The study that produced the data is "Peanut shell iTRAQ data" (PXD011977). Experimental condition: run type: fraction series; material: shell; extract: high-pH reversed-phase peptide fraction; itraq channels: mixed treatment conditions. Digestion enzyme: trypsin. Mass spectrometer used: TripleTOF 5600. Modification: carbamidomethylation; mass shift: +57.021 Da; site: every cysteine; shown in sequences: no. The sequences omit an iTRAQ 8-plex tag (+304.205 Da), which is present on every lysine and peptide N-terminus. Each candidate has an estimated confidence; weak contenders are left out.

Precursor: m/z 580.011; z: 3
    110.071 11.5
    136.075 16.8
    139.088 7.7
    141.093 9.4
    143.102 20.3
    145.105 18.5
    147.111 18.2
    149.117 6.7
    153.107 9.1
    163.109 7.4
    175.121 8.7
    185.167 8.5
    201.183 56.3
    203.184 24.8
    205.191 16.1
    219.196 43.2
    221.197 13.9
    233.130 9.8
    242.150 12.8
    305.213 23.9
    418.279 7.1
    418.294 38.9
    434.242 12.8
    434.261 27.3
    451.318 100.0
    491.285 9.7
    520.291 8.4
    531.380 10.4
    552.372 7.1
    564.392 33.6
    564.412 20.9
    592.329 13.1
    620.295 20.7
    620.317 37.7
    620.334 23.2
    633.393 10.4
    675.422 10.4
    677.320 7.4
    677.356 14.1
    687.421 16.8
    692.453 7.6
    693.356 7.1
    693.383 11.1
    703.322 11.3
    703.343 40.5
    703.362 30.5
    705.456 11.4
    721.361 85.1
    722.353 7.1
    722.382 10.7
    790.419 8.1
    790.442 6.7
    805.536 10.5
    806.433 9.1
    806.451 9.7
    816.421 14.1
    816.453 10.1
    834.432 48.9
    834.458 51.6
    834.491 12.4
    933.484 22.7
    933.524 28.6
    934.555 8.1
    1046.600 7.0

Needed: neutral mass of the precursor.
First m/z − 1.00728, then × 3: 1737.011 Da.

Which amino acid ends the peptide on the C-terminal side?
Lysine (K).

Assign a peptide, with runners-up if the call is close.
EGETIVLQLK - 0.99

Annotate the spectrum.
* 451.318 = y1
* 564.412 = y2
* 692.453 = y3
* 805.536 = y4
* 434.261 = b1
* 491.285 = b2
* 620.317 = b3
* 721.361 = b4
* 834.458 = b5
* 933.524 = b6
* 1046.600 = b7
* 675.422 = y3-NH3
* 703.362 = b4-H2O
* 816.453 = b5-H2O
* 592.329 = a3
* 806.451 = a5
* 305.213 = intact tag
* 722.353 = b4 13C

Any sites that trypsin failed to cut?
Missed cleavages: none.

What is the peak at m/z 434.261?
The ion b1 accounts for m/z 434.261: the first residue (E), charge 1+.

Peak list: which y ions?
y1, y2, y3 and y4.

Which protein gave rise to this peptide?
NECAP PHear domain-containing protein (Ahy_B02g057804, A0A445ACZ6), residues 217 to 226; number of other genes with the same peptide: 1.